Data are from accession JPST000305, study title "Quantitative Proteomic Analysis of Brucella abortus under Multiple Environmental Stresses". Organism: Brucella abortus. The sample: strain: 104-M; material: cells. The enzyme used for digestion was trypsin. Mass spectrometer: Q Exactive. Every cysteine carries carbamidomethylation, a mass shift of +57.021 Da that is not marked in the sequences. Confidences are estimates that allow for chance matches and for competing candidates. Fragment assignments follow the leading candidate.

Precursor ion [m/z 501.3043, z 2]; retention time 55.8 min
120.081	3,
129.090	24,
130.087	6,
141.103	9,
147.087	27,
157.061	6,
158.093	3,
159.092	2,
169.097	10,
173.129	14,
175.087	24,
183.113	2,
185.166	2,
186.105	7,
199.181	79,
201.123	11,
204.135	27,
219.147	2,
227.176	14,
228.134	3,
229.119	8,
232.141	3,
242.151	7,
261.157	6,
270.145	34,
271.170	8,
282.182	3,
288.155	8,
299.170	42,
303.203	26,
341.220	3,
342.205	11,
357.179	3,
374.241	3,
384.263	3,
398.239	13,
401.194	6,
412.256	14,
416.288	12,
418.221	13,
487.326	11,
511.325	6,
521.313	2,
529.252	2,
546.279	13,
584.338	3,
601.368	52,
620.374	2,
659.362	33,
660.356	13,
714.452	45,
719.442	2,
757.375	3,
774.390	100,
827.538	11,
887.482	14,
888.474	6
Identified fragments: 130.087 is y_1-NH3, 157.061 is b_2-H2O, 204.135 is y_2, 270.145 is b_3-H2O, 288.155 is b_3, 299.170 is int(INA), 303.203 is y_3, 341.220 is int(LIN), 398.239 is int(NALV), 412.256 is int(LINA), 416.288 is y_4, 487.326 is y_5, 584.338 is y_6-NH3, 601.368 is y_6, 714.452 is y_7, 827.538 is y_8
Match: SSLINALVGK (99%)
Modified residues: none; Chemical formula: C44H80N12O14; Calculated mass: 1000.5917 Da; Error: +2.3 ppm; Cleavages seen: 7 of 9; Protein's organism: Brucella abortus
Further peaks fit a co-eluting peptide: LIDLQWGR (2+), giving 227.176 is b_2, 232.141 is y_2, 342.205 is b_3, 418.221 is y_3, 546.279 is y_4, 659.362 is y_5, 774.390 is y_6